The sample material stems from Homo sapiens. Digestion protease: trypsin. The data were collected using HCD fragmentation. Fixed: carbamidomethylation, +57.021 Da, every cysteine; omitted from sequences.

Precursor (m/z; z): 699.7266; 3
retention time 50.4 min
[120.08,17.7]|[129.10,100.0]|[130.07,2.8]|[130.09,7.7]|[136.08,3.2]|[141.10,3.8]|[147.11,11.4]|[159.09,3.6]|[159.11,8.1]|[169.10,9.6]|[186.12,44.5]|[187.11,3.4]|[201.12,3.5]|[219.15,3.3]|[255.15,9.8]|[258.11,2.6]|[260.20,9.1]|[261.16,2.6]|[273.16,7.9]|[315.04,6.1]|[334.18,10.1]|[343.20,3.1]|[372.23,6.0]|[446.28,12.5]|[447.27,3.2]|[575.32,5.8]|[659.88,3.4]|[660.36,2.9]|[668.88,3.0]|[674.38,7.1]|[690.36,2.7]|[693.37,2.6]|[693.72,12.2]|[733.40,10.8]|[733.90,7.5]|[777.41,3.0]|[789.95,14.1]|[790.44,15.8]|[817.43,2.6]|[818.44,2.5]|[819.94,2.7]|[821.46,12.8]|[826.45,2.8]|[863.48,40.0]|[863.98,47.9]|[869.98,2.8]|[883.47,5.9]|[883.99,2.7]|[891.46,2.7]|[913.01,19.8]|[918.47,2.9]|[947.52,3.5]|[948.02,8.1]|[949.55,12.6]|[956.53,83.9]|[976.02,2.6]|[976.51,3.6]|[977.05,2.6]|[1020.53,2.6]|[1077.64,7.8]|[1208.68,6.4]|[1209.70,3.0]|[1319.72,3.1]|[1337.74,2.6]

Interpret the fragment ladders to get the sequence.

The 3+ precursor ion, m/z 699.7266, has neutral mass 2096.158 Da.

y ladder (C-terminus first), start = water + proton (19.018):
y1 147.11: +128.09 = K
y2 260.20: +113.09 = L/I
y3 446.28: +186.08 = W
y4 575.32: +129.04 = E
y5 674.38: +99.06 = V
y6 821.46: +147.08 = F
y7 949.55: +128.09 = K
y8 1077.64: +128.09 = K
y9 1208.68: +131.04 = M
Last y ion to whole peptide (MH+): 888.49 = a stretch of undetermined residues

We read the b series from the N-terminus, starting from a proton (1.007):
b2 186.12: +185.11 = a gap that fits G + K (order open)
b3 273.16: +87.04 = S
b4 372.23: +99.07 = V
b ion 1020.53: +648.30 = a stretch of undetermined residues

Given the precursor mass, the b ion at 372.23 and the y ion at 1208.68 break bonds that are 517.26 apart: a stretch of undetermined residues

Reading, N- to C-terminus: [gap 185.11]SV[gap 517.26]MKKFVEWLK (unresolved stretches are given as masses). Read L as L or I.

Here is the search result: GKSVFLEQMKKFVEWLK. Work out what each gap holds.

185.11: GK, 185.116 by calculation
517.26: FLEQ, 517.254 by calculation
Whole peptide: calculated 2096.149 Da, measured 2096.158.

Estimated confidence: high
Fragment ions: 129.10 y1-H2O, 956.53 y15^2+, 863.98 y13^2+ 13C, 186.12 b2, 863.48 y13^2+, 913.01 y14^2+, 120.08 imm F, 790.44 y12^2+ 13C, 789.95 y12^2+, 821.46 y6, 949.55 y7, 446.28 y3, 693.72 p-H2O^3+, 147.11 y1, 733.40 y11^2+, 334.18 int. SVF, 255.15 b3-H2O, 169.10 b2-NH3, 260.20 y2, 159.11 int. SV-CO, 948.02 y15-NH3^2+, 273.16 b3, 1077.64 y8, 130.09 y1-NH3, 674.38 y5, 1208.68 y9, 372.23 b4, 575.32 y4, 159.09 imm W, 976.51 b16^2+ 13C, 947.52 y15-H2O^2+, 659.88 y10-H2O^2+, 187.11 int. SV, 1319.72 y10-NH3, 668.88 y10^2+, 660.36 y10-NH3^2+, 826.45 b14^2+, 1020.53 b9, 258.11 int. EQ, 261.16 int. FL, 976.02 b16^2+